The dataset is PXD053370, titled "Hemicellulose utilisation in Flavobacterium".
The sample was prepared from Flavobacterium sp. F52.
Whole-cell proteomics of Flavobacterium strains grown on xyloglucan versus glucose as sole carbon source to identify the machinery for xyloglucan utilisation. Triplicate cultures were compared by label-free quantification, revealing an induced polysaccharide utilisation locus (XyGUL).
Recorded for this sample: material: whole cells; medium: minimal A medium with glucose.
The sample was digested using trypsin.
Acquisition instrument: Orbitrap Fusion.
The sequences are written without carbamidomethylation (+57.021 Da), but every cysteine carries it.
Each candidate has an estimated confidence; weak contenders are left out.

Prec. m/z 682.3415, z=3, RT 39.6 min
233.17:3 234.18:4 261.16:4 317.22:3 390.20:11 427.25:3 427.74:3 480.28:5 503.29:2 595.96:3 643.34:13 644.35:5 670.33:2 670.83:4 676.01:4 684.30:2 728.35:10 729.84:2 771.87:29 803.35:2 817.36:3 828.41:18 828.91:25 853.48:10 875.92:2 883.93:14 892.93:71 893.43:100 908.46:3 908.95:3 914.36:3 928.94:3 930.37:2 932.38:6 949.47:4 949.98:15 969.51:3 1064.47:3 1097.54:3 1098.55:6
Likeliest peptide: FIEISDDKEDPIYYLGK
Conf.: high
Modifications: none
Formula: C95H141N19O31
Error: -0.7 ppm
Intensity explained: 80%
Cleavages seen: 11 of 16
Precursor neutral mass: 2044.003 Da
Assignments:
233.17 3 a2
234.18 4 unknown
261.16 4 b2
317.22 3 y3
390.20 11 b3
427.25 3 y7++
427.74 3 unknown
480.28 5 y4
503.29 2 b4
595.96 3 unknown
643.34 13 y5
644.35 5 unknown
670.33 2 unknown
670.83 4 y11++
676.01 4 unknown
684.30 2 unknown
728.35 10 y12++
729.84 2 unknown
771.87 29 y13++
803.35 2 unknown
817.36 3 unknown
828.41 18 y14++
828.91 25 y14++ isotope
853.48 10 y7
875.92 2 unknown
883.93 14 y15-H2O++
892.93 71 y15++
893.43 100 y15++ isotope
908.46 3 unknown
908.95 3 unknown
914.36 3 unknown
928.94 3 unknown
930.37 2 unknown
932.38 6 unknown
949.47 4 y16++
949.98 15 unknown
969.51 3 unknown
1064.47 3 unknown
1097.54 3 y9
1098.55 6 unknown